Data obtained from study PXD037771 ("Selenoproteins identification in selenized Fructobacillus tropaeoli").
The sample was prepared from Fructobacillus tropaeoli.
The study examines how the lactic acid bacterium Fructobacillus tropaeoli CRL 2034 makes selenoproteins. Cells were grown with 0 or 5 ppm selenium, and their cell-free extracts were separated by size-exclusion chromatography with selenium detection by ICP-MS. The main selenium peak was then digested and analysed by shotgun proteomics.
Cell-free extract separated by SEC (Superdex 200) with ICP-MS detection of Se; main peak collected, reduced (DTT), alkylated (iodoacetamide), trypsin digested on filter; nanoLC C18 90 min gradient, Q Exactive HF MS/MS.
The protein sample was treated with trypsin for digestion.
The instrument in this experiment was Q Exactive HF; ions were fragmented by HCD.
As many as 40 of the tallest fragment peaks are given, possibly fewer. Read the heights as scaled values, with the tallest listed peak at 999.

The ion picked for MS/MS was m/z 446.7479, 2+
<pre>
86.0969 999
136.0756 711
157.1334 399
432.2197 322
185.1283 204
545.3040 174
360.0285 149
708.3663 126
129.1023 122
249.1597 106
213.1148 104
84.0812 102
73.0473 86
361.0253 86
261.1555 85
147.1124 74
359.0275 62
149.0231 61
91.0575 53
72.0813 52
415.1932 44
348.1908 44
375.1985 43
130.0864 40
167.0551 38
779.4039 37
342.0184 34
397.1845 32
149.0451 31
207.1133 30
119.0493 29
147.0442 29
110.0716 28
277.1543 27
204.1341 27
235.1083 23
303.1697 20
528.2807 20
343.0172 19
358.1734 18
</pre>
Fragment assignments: 84.0812 = immonium K-17, 86.0969 = immonium L/I, 129.1023 = y1-18, 130.0864 = y1-17, 136.0756 = immonium Y, 147.1124 = y1, 157.1334 = a2, 185.1283 = b2, 204.1341 = y2, 207.1133 = int(AY-28), 235.1083 = int(AY), 249.1597 = int(YL-28), 261.1555 = y3, 277.1543 = int(YL), 348.1908 = b3, 358.1734 = y4-17, 375.1985 = y4, 415.1932 = y5-17, 432.2197 = y5, 528.2807 = y6-17, 545.3040 = y6, 708.3663 = y7, 779.4039 = y8
Best hit: LAYLGNGGK
Reliability: 99%
Competing matches: none close
Modifications: none | Elemental formula: C40H65N11O12 | Theoretical neutral mass: 891.4814 Da | Precursor error: -0.2 ppm | Explained intensity: 81% | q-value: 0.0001 | Protein match: Exopolysaccharide export protein/domain GumC/Wzc1 (GumC) (R53137_KAKDMLNK_00104, A0ABN9YNG7) | Residues: 46-54 | Order not fixed by the main ion series: none